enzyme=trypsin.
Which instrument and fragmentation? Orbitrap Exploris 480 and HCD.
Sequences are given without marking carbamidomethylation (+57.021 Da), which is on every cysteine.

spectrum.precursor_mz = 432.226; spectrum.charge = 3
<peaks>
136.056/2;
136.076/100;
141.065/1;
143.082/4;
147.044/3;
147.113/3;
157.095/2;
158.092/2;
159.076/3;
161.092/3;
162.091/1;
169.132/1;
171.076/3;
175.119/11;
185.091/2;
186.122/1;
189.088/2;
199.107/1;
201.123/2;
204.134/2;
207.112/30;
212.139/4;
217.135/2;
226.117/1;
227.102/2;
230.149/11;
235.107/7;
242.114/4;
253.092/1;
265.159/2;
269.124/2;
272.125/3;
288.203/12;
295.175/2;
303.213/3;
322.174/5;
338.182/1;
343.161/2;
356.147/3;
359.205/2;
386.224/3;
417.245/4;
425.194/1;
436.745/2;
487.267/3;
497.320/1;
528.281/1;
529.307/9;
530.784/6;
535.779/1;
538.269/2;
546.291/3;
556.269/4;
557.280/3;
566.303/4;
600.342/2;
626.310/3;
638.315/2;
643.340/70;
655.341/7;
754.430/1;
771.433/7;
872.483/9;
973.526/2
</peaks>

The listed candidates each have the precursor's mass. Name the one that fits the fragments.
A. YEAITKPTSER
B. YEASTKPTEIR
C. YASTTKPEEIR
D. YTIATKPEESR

C, which is YASTTKPEEIR. The counts of b and y ions that match are 3 for A, 4 for B, 15 for C and 2 for D.

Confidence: confident, 99%
Peak assignments: 136.076 is imm Y, 141.065 is AS-H2O internal, 158.092 is y(1)-NH3+, 159.076 is AS internal, 161.092 is ST-CO internal, 171.076 is ST-H2O internal, 175.119 is y(1)+, 189.088 is ST internal, 199.107 is PE-CO internal, 207.112 is a(2)+, 212.139 is TK-H2O internal, 227.102 is PE internal, 230.149 is TK internal, 235.107 is b(2)+, 288.203 is y(2)+, 322.174 is y(5)++, 356.147 is PEE internal, 386.224 is y(6)++, 417.245 is y(3)+, 436.745 is y(7)++, 487.267 is y(8)++, 528.281 is y(4)-H2O+, 530.784 is y(9)++, 546.291 is y(4)+, 566.303 is y(10)++, 626.310 is y(5)-NH3+, 643.340 is y(5)+, 771.433 is y(6)+, 872.483 is y(7)+, 973.526 is y(8)+